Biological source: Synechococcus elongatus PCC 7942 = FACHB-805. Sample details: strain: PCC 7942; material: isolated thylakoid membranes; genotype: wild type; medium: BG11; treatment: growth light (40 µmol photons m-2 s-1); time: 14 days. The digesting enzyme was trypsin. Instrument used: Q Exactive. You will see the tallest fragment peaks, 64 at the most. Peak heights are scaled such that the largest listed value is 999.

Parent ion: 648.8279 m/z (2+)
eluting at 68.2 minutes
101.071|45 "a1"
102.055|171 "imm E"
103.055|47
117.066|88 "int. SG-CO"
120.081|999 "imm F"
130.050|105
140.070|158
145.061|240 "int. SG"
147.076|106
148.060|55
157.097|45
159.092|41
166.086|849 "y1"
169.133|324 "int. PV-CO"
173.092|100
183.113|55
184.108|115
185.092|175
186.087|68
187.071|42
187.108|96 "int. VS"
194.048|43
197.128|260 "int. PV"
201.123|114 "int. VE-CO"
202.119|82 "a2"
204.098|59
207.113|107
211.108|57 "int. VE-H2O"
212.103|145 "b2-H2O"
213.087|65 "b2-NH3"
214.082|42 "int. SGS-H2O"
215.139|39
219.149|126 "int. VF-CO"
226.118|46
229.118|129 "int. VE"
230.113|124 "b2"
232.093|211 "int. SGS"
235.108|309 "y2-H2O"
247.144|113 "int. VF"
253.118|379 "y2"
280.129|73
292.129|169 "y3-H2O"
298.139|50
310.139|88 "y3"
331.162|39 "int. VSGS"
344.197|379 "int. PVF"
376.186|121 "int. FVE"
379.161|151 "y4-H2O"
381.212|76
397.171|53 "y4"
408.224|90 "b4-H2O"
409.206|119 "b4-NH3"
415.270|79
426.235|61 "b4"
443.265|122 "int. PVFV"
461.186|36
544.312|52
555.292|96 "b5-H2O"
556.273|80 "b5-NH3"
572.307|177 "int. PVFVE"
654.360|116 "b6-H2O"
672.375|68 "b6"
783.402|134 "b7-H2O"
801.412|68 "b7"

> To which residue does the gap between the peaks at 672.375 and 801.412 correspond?
Gap of 129.037 observed, consistent with residue mass 129.043 for glutamate (E).

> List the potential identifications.
QTPVFVEVSGSF 0.99

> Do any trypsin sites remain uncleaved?
None.

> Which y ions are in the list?
y1, y2, y3 and y4.

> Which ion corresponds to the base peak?
Identity of m/z 120.081: imm F - the immonium ion of phenylalanine.